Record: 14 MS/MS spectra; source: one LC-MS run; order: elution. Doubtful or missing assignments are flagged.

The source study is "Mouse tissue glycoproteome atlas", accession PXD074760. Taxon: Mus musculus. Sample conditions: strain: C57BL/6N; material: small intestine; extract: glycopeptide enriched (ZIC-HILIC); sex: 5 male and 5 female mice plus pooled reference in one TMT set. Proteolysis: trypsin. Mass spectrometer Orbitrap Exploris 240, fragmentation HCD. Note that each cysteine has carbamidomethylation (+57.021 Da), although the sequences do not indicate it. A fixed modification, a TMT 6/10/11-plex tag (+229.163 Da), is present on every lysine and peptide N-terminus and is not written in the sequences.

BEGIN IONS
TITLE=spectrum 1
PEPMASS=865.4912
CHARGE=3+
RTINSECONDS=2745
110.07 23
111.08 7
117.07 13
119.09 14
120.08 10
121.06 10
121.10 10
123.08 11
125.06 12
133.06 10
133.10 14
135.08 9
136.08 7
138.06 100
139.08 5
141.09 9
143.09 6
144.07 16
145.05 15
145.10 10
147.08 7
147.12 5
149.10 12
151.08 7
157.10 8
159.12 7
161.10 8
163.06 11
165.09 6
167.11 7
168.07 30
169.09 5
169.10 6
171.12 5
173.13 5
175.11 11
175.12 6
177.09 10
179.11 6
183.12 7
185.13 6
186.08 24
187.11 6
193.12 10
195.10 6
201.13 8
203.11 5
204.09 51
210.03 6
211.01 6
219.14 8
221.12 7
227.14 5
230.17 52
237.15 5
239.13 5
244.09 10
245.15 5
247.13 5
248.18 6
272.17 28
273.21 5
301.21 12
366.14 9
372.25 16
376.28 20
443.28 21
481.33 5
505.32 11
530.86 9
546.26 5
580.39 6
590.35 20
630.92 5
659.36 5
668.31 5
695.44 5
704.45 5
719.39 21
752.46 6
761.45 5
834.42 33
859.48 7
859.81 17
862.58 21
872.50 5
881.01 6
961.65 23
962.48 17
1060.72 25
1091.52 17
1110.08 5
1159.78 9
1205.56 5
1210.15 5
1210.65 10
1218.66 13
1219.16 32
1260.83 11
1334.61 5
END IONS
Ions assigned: 376.28 y1, 505.32 y2, 862.58 y3, 961.65 y4, 481.33 y4++, 1060.72 y5, 530.86 y5++, 1159.78 y6, 580.39 y6++, 1260.83 y7, 630.92 y7++, 695.44 y8++, 752.46 y9++, 881.01 y11++, 301.21 b1, 372.25 b2, 443.28 b3, 590.35 b4, 719.39 b5, 834.42 b6, 962.48 b7, 1091.52 b8, 1205.56 b9, 1334.61 b10, 1110.08 b16++, 872.50 y11-NH3++, 273.21 a1, 859.48 prec-H2O+++, 859.81 prec-NH3+++, 120.08 immonium F, 230.17 intact tag
Call: AAAFEDQENETVVVKEK
Estimated probability: 99%
Chemical formula: C106[13C]12H191N24[15N]3O37 | Calculated mass: 2593.4208 Da | Error: +11.9 ppm | Protein's organism: Mus musculus | Observed mass: 2593.452 Da | Stretches of unproven order: none

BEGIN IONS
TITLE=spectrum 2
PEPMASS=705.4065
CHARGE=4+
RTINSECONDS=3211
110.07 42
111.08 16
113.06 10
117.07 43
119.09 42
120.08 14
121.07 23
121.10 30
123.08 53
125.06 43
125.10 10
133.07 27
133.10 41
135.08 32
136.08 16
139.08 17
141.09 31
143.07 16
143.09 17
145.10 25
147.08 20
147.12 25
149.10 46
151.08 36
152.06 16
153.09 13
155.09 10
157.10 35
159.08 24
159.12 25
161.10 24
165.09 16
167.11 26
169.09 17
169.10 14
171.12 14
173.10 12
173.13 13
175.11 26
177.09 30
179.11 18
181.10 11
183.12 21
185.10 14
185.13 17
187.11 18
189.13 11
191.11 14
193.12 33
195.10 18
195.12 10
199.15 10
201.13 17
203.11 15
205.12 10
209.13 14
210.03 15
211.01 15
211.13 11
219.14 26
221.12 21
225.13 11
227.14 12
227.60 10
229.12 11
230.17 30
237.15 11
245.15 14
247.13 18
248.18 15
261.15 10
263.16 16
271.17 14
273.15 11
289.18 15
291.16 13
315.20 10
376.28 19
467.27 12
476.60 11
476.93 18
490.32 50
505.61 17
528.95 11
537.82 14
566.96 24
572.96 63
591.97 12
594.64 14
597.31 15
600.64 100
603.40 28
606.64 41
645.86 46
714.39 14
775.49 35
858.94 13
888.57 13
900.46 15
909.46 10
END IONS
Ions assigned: 376.28 y1, 490.32 y2, 603.40 y3, 775.49 y5, 888.57 y6, 537.82 b5++, 645.86 b7++, 714.39 b8++, 476.60 b8+++, 505.61 b9+++, 858.94 b11++, 572.96 b11+++, 909.46 b12++, 606.64 b12+++, 237.15 y2-NH3++, 900.46 b12-H2O++, 110.07 immonium H, 230.17 intact tag, 476.93 b8+++ isotope
Call: KVCIDSEHSSDTLLATLNK
Estimated probability: 90%
Chemical formula: C113[13C]12H211N28[15N]3O39S | Calculated mass: 2817.5515 Da | Error: +16.1 ppm | Protein's organism: Mus musculus | Observed mass: 2817.597 Da | Stretches of unproven order: K1-D5, S6-E7, S10-D11, A15-T16

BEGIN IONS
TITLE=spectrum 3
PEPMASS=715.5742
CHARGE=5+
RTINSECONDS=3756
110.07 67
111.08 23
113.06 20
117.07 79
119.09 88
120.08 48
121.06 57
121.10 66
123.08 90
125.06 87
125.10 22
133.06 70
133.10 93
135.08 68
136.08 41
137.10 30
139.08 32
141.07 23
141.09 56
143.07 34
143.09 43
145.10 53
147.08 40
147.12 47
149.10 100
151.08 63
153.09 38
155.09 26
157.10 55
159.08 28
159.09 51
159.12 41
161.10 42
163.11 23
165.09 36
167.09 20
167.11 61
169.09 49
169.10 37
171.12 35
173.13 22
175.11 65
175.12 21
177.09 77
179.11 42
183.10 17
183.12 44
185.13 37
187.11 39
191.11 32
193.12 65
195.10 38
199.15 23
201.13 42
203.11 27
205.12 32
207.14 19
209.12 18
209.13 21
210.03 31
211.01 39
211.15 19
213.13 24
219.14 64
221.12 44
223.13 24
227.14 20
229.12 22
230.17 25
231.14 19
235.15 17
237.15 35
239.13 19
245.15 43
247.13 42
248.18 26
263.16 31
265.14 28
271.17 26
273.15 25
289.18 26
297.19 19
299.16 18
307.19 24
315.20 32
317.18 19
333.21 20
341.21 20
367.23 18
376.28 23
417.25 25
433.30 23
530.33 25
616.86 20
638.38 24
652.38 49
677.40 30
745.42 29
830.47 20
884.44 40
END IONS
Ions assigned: 175.12 y1, 417.25 y3, 530.33 y4, 677.40 y5, 616.86 b7++, 652.38 b8++, 745.42 b9++, 830.47 b11++, 110.07 immonium H, 120.08 immonium F, 136.08 immonium Y, 159.09 immonium W, 230.17 intact tag
Call: SLKVECGAWIGYEHTSFCGQQFILER
Estimated probability: 90%
Chemical formula: C155[13C]8H247N39[15N]2O45S2 | Calculated mass: 3572.7950 Da | Error: +11.1 ppm | Protein's organism: Mus musculus | Observed mass: 3572.835 Da | Stretches of unproven order: S1-G7, I10-G11, Y12-Q21, L24-E25

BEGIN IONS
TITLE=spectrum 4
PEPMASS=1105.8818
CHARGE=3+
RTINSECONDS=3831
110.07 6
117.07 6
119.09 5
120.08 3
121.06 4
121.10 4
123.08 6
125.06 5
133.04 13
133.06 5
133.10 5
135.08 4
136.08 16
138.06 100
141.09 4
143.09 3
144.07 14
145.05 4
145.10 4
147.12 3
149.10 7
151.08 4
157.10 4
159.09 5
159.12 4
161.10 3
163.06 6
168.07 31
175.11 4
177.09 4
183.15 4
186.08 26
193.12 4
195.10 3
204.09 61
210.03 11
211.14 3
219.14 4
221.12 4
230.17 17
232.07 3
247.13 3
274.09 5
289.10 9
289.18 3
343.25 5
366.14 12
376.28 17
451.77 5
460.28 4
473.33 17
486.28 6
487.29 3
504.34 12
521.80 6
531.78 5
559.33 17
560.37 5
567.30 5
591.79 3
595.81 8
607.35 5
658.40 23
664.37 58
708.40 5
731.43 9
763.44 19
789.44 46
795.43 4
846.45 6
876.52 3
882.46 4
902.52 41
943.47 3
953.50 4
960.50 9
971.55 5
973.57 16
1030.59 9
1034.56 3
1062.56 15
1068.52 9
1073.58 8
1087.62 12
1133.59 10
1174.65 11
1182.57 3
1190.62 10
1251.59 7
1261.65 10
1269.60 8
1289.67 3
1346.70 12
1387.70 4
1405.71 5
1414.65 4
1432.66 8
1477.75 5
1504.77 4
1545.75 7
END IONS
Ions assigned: 376.28 y1, 504.34 y2, 664.37 y3, 763.44 y4, 876.52 y5, 973.57 y6, 487.29 y6++, 1030.59 y7, 1087.62 y8, 1174.65 y9, 1289.67 y10, 1346.70 y11, 1477.75 y12, 343.25 b1, 559.33 b3, 658.40 b4, 789.44 b5, 902.52 b6, 1062.56 b7, 1133.59 b8, 1190.62 b9, 1261.65 b10, 1405.71 b12, 1504.77 b13, 1387.70 b12-H2O, 1034.56 a7, 289.10 int(CAG), 133.04 immonium C(cam), 230.17 intact tag
Call: ITDVMICAGASGVSSCMGDSGGPLVCQK
Estimated probability: 99%
Chemical formula: C130[13C]8H233N35[15N]2O46S5 | Calculated mass: 3314.5843 Da | Error: +11.8 ppm | Protein's organism: Mus musculus | Observed mass: 3314.624 Da | Stretches of unproven order: T2-D3, S11-G12, S14-C16

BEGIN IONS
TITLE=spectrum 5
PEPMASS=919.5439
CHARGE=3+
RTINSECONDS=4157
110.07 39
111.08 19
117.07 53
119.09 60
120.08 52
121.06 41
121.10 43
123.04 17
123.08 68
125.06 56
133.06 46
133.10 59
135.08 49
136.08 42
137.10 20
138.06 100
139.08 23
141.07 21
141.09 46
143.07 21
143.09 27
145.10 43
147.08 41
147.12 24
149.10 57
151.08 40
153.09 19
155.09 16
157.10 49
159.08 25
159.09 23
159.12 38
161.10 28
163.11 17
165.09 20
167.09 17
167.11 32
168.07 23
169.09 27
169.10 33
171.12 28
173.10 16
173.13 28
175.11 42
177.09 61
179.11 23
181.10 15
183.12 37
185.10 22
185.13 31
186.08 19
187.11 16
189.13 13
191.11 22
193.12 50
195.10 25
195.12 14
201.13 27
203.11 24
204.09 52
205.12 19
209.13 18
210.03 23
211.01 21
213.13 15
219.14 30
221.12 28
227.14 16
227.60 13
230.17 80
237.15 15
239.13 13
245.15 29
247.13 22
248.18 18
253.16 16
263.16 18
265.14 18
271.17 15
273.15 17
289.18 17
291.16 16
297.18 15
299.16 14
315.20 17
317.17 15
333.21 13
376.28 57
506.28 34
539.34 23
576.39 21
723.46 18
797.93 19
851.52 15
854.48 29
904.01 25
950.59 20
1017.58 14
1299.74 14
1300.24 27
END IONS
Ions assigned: 376.28 y1, 576.39 y3, 723.46 y4, 851.52 y5, 950.59 y6, 506.28 b2, 797.93 b10++, 854.48 b11++, 904.01 b12++, 1017.58 b14++, 120.08 immonium F, 230.17 intact tag
Call: FEPFSNKGQTLVVQFTVK
Estimated probability: 90%
Chemical formula: C121[13C]12H209N26[15N]3O33 | Calculated mass: 2755.5881 Da | Error: +7.9 ppm | Protein's organism: Mus musculus | Observed mass: 2755.610 Da | Stretches of unproven order: F1-E2, P3-T10, T16-V17

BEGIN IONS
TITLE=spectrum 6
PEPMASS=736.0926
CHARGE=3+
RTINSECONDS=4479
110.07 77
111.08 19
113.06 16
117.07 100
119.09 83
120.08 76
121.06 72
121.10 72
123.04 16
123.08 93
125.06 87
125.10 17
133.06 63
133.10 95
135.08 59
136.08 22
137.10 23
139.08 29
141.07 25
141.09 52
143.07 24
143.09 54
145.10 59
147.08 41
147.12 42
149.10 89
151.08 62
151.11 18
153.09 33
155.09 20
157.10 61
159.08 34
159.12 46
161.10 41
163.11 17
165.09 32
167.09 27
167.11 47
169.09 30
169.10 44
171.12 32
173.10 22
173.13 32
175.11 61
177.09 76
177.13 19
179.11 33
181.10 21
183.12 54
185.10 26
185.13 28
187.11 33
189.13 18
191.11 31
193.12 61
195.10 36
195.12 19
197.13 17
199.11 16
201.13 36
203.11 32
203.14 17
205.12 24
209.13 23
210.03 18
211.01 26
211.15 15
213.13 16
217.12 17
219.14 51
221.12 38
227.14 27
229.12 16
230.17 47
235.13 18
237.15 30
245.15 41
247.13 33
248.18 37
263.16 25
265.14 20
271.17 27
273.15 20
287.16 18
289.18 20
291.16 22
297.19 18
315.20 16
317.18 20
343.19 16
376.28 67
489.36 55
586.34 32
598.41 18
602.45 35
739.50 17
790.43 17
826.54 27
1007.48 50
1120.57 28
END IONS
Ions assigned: 376.28 y1, 489.36 y2, 602.45 y3, 739.50 y4, 826.54 y5, 586.34 b4, 790.43 b6, 1007.48 b8, 1120.57 b9, 110.07 immonium H, 120.08 immonium F, 230.17 intact tag
Call: GGLEFGCGLFISHLIK
Estimated probability: 90%
Chemical formula: C97[13C]8H166N22[15N]2O25S | Calculated mass: 2205.2386 Da | Error: +7.9 ppm | Protein's organism: Mus musculus | Observed mass: 2205.256 Da | Stretches of unproven order: G1-E4, F5-G6, C7-G8, F10-I11

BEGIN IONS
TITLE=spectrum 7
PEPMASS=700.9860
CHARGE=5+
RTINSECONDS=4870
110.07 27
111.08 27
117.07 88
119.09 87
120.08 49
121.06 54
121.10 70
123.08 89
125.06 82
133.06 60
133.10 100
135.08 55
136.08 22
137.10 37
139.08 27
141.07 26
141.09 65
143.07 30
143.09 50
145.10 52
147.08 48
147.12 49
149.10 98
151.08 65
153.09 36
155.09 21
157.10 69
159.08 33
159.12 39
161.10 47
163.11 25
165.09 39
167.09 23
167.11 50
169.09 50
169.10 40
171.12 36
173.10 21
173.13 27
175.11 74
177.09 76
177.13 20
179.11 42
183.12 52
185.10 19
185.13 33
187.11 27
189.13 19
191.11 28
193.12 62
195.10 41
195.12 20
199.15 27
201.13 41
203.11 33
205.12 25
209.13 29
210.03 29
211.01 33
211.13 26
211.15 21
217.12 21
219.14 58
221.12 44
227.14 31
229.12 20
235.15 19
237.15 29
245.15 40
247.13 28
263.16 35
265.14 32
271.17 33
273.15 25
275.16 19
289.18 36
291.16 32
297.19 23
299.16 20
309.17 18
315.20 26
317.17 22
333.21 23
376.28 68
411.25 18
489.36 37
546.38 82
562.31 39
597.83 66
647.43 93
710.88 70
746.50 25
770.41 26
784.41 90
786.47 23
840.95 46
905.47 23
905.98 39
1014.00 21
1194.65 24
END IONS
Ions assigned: 376.28 y1, 489.36 y2, 546.38 y3, 647.43 y4, 746.50 y5, 786.47 b5, 562.31 b8++, 1194.65 b9, 597.83 b9++, 710.88 b11++, 784.41 b12++, 840.95 b13++, 905.47 b14++, 1014.00 b16-NH3++, 110.07 immonium H, 120.08 immonium F, 905.98 b14++ isotope
Call: QFAPIHAEAPEFIEM[+15.9949]SVEQEILVTGIK
Estimated probability: 90%
Chemical formula: C154[13C]8H256N34[15N]2O47S | Calculated mass: 3499.8678 Da | Error: +7.4 ppm | Protein's organism: Mus musculus | Observed mass: 3499.894 Da | Stretches of unproven order: Q1-I5, H6-E8, P10-E11, M15-L22

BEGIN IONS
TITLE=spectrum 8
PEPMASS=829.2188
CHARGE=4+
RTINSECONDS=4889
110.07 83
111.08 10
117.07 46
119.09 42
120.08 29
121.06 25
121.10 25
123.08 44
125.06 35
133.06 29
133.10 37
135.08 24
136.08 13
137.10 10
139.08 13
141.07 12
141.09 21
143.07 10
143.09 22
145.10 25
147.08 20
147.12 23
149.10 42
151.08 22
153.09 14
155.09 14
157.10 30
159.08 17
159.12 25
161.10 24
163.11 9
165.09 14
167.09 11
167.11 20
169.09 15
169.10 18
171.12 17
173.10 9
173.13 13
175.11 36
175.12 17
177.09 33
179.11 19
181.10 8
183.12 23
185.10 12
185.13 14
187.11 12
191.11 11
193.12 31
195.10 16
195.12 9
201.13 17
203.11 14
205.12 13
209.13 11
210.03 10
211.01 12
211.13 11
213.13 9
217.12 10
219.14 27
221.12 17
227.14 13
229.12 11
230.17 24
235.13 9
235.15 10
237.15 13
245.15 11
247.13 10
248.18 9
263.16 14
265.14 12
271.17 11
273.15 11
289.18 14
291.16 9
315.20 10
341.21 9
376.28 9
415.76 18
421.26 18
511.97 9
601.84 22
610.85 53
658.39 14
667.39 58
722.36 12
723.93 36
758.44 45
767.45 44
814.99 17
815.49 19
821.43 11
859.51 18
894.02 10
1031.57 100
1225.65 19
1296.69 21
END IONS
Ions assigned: 175.12 y1, 421.26 y3, 211.13 y3++, 722.36 y5, 821.43 y6, 1031.57 y8, 1225.65 y10, 1296.69 y11, 415.76 b3++, 610.85 b7++, 667.39 b8++, 723.93 b9++, 767.45 b10++, 859.51 b12++, 601.84 b7-H2O++, 658.39 b8-H2O++, 758.44 b10-H2O++, 814.99 b11-H2O++, 894.02 b13-H2O++, 110.07 immonium H, 120.08 immonium F, 230.17 intact tag, 815.49 b11-H2O++ isotope
Call: KQDTTSTIISIASNVAGHPLVWDFVR
Estimated probability: 99%
Chemical formula: C144[13C]8H243N37[15N]2O43 | Calculated mass: 3312.8236 Da | Error: +6.8 ppm | Protein's organism: Mus musculus | Observed mass: 3312.846 Da | Stretches of unproven order: K1-D3, T4-T7, I11-A12, S13-V15, G17-H18, P19-L20, W22-D23, F24-V25

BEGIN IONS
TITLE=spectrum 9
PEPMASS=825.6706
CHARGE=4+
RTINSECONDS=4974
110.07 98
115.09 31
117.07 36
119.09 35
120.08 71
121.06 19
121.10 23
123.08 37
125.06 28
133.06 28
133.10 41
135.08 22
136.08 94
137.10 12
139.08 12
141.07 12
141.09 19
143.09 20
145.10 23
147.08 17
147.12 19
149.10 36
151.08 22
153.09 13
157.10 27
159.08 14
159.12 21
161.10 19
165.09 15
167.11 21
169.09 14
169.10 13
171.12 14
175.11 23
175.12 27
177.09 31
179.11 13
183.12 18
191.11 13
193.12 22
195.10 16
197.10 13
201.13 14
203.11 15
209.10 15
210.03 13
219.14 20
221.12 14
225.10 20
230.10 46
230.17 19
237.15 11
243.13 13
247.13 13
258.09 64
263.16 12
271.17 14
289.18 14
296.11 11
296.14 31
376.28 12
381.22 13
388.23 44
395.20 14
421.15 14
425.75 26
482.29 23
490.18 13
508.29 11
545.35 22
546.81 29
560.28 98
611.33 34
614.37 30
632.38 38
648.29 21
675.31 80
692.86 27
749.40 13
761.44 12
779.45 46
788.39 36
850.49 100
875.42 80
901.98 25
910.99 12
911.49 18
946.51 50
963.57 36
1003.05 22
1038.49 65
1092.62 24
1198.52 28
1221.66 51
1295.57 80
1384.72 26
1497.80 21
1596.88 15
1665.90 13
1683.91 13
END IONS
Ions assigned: 175.12 y1, 388.23 y3, 560.28 y5, 675.31 y6, 788.39 y7, 875.42 y8, 1038.49 y9, 1198.52 y10, 1295.57 y11, 648.29 y11++, 545.35 b3, 632.38 b4, 779.45 b5, 850.49 b6, 963.57 b7, 1092.62 b8, 1221.66 b9, 1384.72 b10, 1497.80 b11, 1596.88 b12, 1683.91 b13, 910.99 b14++, 946.51 b15++, 1003.05 b16++, 614.37 b4-H2O, 761.44 b5-H2O, 1665.90 b13-H2O, 901.98 b14-H2O++, 197.10 int(SH-CO), 209.10 int(HA), 225.10 int(SH), 230.10 int(PC-CO), 243.13 int(LE), 258.09 int(PC), 296.14 int(SHA), 395.20 int(VSHA), 421.15 int(PCY), 110.07 immonium H, 120.08 immonium F, 136.08 immonium Y, 230.17 intact tag, 911.49 b14++ isotope
Call: TTISFALEEYLVSHAIPCYSLDGDNVR
Estimated probability: 99%
Chemical formula: C144[13C]4H228N35[15N]O47S | Calculated mass: 3298.6383 Da | Error: +4.5 ppm | Observed mass: 3298.653 Da | Stretches of unproven order: T1-I3, G23-D24, N25-V26

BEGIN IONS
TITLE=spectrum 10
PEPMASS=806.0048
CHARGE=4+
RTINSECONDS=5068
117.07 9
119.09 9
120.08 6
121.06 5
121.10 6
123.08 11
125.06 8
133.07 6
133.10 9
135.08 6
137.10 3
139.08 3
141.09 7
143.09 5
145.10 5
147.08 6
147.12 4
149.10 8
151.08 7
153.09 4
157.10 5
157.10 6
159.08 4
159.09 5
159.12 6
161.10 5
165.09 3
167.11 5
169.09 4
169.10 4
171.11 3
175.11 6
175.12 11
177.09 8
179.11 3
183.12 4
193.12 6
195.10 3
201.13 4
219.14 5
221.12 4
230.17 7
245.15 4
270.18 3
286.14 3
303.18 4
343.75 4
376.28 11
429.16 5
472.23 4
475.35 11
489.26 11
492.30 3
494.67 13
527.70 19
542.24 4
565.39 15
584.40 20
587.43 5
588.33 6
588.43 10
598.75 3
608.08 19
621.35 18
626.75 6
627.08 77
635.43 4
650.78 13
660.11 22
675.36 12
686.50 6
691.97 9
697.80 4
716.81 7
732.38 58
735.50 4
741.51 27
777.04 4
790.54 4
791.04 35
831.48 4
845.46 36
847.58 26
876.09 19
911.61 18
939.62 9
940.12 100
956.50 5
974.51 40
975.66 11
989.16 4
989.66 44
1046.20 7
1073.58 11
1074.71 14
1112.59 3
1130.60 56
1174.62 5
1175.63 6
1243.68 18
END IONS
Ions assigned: 175.12 y1, 303.18 y2, 489.26 y3, 588.33 y4, 675.36 y5, 732.38 y6, 845.46 y7, 974.51 y8, 1073.58 y9, 1130.60 y10, 1243.68 y11, 587.43 b1, 686.50 b2, 343.75 b2++, 635.43 b5++, 691.97 b6++, 741.51 b7++, 494.67 b7+++, 791.04 b8++, 527.70 b8+++, 847.58 b9++, 565.39 b9+++, 876.09 b10++, 584.40 b10+++, 911.61 b11++, 608.08 b11+++, 940.12 b12++, 627.08 b12+++, 989.66 b13++, 660.11 b13+++, 1046.20 b14++, 697.80 b14+++, 1074.71 b15++, 716.81 b15+++, 472.23 y3-NH3, 956.50 y8-H2O, 1112.59 y10-H2O, 157.10 int(GV), 171.11 int(IG), 270.18 int(VIG), 286.14 int(GVE), 159.09 immonium W, 230.17 intact tag
Call: KVPEKLVVIGAGVIGVELGSVWQR
Estimated probability: 99%
Chemical formula: C141[13C]12H257N34[15N]3O37 | Calculated mass: 3219.9680 Da | Error: +6.9 ppm | Protein's organism: Mus musculus | Observed mass: 3219.990 Da | Stretches of unproven order: P3-K5

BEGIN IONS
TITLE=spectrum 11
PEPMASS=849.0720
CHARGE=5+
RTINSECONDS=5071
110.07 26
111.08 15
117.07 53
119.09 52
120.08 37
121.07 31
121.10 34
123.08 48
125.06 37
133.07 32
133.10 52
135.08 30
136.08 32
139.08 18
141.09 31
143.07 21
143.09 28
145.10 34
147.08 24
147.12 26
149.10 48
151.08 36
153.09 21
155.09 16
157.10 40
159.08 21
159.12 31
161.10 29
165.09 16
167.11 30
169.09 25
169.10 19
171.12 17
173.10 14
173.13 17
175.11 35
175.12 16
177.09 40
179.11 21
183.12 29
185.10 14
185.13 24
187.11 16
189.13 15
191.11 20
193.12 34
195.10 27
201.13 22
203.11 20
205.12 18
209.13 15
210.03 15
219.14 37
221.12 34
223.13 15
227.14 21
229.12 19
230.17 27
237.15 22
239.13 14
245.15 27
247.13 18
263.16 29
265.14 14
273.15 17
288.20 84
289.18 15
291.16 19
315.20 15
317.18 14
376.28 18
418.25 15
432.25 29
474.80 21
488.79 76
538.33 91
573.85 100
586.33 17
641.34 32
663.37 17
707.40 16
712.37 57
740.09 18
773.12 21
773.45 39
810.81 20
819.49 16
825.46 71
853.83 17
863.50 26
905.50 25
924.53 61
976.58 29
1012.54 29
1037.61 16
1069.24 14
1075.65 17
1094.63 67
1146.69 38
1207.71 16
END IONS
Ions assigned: 175.12 y1, 288.20 y2, 641.34 y5, 712.37 y6, 825.46 y7, 924.53 y8, 1037.61 y9, 1094.63 y10, 1207.71 y11, 1012.54 y18++, 863.50 b6, 432.25 b6++, 976.58 b7, 488.79 b7++, 1075.65 b8, 538.33 b8++, 1146.69 b9, 573.85 b9++, 740.09 b18+++, 773.12 b19+++, 810.81 b20+++, 853.83 b21+++, 110.07 immonium H, 136.08 immonium Y, 230.17 intact tag, 773.45 b19+++ isotope
Call: RSGVAYIVAPSGSTADKVVIEACDELGIVLAHTDLR
Estimated probability: 99%
Chemical formula: C180[13C]8H312N48[15N]2O58S | Calculated mass: 4240.2931 Da | Error: +7.2 ppm | Protein's organism: Mus musculus | Observed mass: 4240.324 Da | Stretches of unproven order: R1-Y6, P10-V18, A22-E25, H32-D34

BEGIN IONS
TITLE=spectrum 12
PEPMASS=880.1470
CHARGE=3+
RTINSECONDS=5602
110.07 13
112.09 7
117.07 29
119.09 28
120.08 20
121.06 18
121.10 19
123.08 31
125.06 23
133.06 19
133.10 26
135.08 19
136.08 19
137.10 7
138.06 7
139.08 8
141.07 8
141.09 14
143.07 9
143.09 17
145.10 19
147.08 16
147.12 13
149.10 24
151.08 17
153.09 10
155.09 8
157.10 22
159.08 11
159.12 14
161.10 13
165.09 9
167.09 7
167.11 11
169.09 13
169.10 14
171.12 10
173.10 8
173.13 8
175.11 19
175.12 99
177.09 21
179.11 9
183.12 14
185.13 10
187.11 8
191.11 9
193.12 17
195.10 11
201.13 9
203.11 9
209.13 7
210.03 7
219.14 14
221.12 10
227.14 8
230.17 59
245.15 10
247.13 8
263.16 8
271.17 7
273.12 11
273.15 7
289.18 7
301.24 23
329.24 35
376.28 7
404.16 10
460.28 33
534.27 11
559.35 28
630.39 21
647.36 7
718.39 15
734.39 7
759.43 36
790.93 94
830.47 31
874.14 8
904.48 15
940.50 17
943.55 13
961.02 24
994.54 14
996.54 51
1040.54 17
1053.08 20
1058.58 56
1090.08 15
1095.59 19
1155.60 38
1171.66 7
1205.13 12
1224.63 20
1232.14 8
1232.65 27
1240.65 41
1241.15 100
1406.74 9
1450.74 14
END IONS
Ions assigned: 175.12 y1, 534.27 y4, 647.36 y5, 718.39 y6, 994.54 y8, 1095.59 y9, 1224.63 y10, 734.39 y12++, 790.93 y13++, 940.50 y16++, 1040.54 y18++, 1090.08 y19++, 1155.60 y20++, 329.24 b1, 460.28 b2, 559.35 b3, 630.39 b4, 759.43 b5, 830.47 b6, 943.55 b7, 1058.58 b8, 1171.66 b9, 904.48 b14++, 961.02 b15++, 996.54 b16++, 1053.08 b17++, 1232.65 b20++, 273.12 y2-NH3, 404.16 y3-NH3, 1450.74 y12-NH3, 301.24 a1, 874.14 prec-H2O+++, 112.09 immonium R-NH3, 136.08 immonium Y, 230.17 intact tag
Call: VMVAEALDISRETYLAILMDR
Estimated probability: 99%
Chemical formula: C113[13C]4H197N28[15N]O35S2 | Calculated mass: 2637.4073 Da | Error: +4.5 ppm | Protein's organism: Mus musculus | Observed mass: 2637.419 Da | Stretches of unproven order: S10-R11, L18-D20

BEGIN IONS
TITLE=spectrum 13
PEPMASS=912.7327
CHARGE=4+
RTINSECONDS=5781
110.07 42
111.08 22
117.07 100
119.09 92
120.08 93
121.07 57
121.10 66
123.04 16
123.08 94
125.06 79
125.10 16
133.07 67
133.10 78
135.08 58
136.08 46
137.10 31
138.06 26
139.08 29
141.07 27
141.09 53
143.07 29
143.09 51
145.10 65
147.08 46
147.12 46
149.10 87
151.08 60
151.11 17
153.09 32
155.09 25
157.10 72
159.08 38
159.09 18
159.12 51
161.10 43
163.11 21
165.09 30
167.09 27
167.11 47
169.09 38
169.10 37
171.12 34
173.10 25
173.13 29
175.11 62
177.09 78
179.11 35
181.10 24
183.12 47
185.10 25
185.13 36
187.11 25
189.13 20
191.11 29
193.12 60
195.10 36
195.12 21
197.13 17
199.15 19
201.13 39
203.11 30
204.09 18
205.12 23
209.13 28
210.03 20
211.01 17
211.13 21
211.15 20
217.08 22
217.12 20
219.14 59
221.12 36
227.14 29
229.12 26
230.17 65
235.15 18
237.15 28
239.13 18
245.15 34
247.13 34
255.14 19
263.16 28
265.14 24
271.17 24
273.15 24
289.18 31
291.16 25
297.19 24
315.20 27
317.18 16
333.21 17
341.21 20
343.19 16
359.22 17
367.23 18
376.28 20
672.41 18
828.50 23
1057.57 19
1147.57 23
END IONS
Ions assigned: 672.41 y6, 828.50 y8, 1057.57 y10, 1147.57 b19++, 110.07 immonium H, 136.08 immonium Y, 230.17 intact tag
Call: LYQVEYAMEAIGHAGTCLGILANDGVLLAAER
Estimated probability: 60%
Other contenders: VGFGNLEDEFWLGLDNIHRITAQGRYELR (15%); other (25%)
More than one peptide fits the precursor and some of the fragments.
Observed mass: 3646.902 Da

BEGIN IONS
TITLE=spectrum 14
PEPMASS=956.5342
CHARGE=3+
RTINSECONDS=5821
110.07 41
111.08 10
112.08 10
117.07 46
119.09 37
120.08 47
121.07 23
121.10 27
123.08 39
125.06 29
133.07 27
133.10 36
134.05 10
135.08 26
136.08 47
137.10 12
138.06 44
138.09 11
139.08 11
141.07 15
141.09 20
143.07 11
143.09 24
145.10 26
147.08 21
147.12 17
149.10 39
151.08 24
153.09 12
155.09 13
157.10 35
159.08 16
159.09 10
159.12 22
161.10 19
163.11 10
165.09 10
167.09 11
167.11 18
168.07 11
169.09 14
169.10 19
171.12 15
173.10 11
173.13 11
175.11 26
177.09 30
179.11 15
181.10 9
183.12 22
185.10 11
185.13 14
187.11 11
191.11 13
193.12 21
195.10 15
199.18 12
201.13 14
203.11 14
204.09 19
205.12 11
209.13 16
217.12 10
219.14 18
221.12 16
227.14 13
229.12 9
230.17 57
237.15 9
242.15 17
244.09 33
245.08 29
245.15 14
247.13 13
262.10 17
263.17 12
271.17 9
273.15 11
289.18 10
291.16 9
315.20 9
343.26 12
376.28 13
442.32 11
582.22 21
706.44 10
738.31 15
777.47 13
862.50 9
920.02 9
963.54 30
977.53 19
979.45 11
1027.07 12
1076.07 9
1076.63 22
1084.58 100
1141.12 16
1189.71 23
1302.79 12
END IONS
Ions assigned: 134.05 y1, 262.10 y2, 343.26 b1, 442.32 b2, 706.44 b4, 777.47 b5, 963.54 b7, 1189.71 b9, 1302.79 b10, 862.50 b14++, 920.02 b15++, 977.53 b16++, 1027.07 b17++, 1084.58 b18++, 1141.12 b19++, 244.09 y2-H2O, 245.08 y2-NH3, 1076.07 b18-NH3++, 110.07 immonium H, 136.08 immonium Y, 230.17 intact tag
Call: IVTYAGELLLQGVHDDVDIVLLQD
Estimated probability: 99%
Chemical formula: C127[13C]4H212N29[15N]O41 | Calculated mass: 2866.5531 Da | Error: +9.6 ppm | Protein's organism: Mus musculus | Observed mass: 2866.581 Da | Stretches of unproven order: T3-Y4, G6-E7, Q11-H14, V20-L22